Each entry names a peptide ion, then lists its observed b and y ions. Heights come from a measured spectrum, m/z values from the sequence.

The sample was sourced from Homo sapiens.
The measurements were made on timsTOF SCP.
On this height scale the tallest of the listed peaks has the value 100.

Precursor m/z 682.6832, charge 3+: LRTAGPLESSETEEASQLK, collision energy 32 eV
260.197	53	y2
355.221	59	b7^2
371.240	54	b3
388.255	60	y3
419.743	57	b8^2
442.277	83	b4
453.232	76	y8^2
463.259	64	b9^2
475.287	31	y4
499.299	55	b5
506.775	41	b10^2
546.325	52	y5
571.296	39	b11^2
596.352	52	b6
621.820	59	b12^2
669.307	48	y12^2
675.367	27	y6
709.436	37	b7
750.862	53	b14^2
786.381	5	b15^2
804.410	45	y7
838.478	52	b8
888.929	46	y17^2
905.457	59	y8
925.510	100	b9
1012.542	23	b10
1034.500	5	y9
1141.585	40	b11
1208.564	29	y11
1337.607	34	y12

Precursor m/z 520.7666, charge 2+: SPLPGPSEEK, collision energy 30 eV
298.176	28	b3
395.229	19	b4
405.198	18	y3
452.250	8	b5
492.230	11	y4
589.283	45	y5
636.335	33	b7
646.304	27	y6
743.357	100	y7
765.378	24	b8
856.441	29	y8
953.494	15	y9

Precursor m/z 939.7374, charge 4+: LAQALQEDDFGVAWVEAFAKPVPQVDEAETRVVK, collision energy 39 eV
384.224	60	b4
466.264	100	y8^2
497.308	21	b5
625.367	66	b6
685.867	7	y12^2
731.441	58	y6
754.409	55	b7
783.928	57	y14^2
869.436	88	b8
883.494	88	y16^2
957.028	46	y17^2
1057.068	53	y19^2
1106.602	69	y20^2
1188.553	41	b11
1193.608	75	b22^2
1313.205	74	y24^2
1370.727	55	y12

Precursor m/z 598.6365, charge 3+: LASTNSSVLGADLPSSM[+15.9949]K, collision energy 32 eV
283.136	44	y5^2
294.148	30	y2
339.678	63	y6^2
381.180	40	y3
468.212	47	y4
487.251	22	b5
517.763	58	y10^2
565.265	58	y5
567.297	27	y11^2
574.283	50	b6
654.329	53	y13^2
661.315	55	b7
678.349	34	y6
760.384	100	b8
793.376	40	y7
864.413	44	y8
873.468	19	b9
921.435	65	y9
1034.519	26	y10
1116.553	32	b12

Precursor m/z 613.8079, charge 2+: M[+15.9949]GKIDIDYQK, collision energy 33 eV
275.171	38	y2
438.235	31	y3
446.243	20	b4
553.262	31	y4
561.270	56	b5
666.346	32	y5
674.354	100	b6
781.373	53	y6
789.381	42	b7
894.457	31	y7
952.444	22	b8
1079.573	10	y9

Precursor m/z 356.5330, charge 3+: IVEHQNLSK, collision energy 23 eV
347.229	57	y3
363.698	28	y6^2
428.220	100	y7^2
461.272	48	y4
477.754	47	y8^2
589.330	56	y5
721.363	32	b6
726.389	50	y6
855.432	36	y7

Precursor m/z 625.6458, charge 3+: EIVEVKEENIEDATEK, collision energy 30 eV
243.134	38	b2
276.155	31	y2
342.202	9	b3
346.659	26	y6^2
377.203	29	y3
403.201	25	y7^2
448.240	22	y4
471.245	14	b4
563.267	39	y5
653.312	52	y11^2
692.310	43	y6
702.846	26	y12^2
714.349	15	b12^2
749.867	33	b13^2
767.368	100	y13^2
800.391	29	b14^2
805.394	17	y7
816.902	35	y14^2
827.451	13	b7
919.437	34	y8
1048.479	28	y9
1070.536	28	b9
1177.522	9	y10
1305.617	16	y11

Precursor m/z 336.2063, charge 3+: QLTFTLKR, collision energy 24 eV
303.214	81	y2
416.298	22	y3
439.777	9	y7^2
517.346	100	y4
664.414	49	y5
765.462	67	y6

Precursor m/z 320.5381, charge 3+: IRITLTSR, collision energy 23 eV
262.151	86	y2
270.192	74	b2
363.199	100	y3
383.277	36	b3
393.248	38	b7^2
423.761	51	y7^2
476.283	42	y4
484.324	41	b4
577.330	30	y5
597.408	34	b5

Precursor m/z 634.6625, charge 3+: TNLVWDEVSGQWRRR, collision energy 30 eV
216.098	25	b2
329.182	90	b3
428.250	27	b4
473.260	37	y7^2
487.321	23	y3
522.794	45	y8^2
587.315	60	y9^2
614.330	20	b5
644.829	33	y10^2
729.357	48	b6
737.869	100	y11^2
787.403	66	y12^2
843.945	64	y13^2
900.966	32	y14^2
957.468	9	b8